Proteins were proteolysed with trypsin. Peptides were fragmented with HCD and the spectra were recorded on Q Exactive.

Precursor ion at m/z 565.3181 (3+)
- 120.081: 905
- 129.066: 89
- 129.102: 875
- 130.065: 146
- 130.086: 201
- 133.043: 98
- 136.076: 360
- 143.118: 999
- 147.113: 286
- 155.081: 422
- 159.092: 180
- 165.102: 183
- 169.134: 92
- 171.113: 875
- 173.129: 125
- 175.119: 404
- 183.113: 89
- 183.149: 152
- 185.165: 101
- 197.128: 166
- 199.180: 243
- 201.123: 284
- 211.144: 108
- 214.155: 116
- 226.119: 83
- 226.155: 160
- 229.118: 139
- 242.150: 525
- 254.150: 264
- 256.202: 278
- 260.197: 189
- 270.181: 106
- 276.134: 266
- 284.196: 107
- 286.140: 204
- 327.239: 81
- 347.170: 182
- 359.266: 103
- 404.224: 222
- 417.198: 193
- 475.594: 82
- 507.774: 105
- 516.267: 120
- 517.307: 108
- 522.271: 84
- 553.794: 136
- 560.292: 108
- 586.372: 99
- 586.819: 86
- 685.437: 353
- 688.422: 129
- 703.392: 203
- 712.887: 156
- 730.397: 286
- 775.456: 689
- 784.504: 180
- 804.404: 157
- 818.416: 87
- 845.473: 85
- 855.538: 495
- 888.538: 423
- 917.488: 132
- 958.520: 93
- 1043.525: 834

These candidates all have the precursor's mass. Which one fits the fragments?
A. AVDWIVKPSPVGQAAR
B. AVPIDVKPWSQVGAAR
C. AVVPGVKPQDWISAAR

AVVPGVKPQDWISAAR, listed as C.

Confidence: confident
Annotated peaks:
143.12	a2
159.09	imm(W)
171.11	b2
175.12	y1
254.15	VPG internal
270.18	b3
404.22	y4
475.59	y13+++
517.31	y5
522.27	y9++
703.39	y6
712.89	y13++
818.42	y7
1043.53	y9
Another precursor seems to contribute: AGIISTVEVLK, charge 2, m/z 565.35; its peaks: b2 129.07, y1 147.11, b3 242.15, y2 260.20, y3 359.27, y6 688.42, y7 775.46, y8 888.54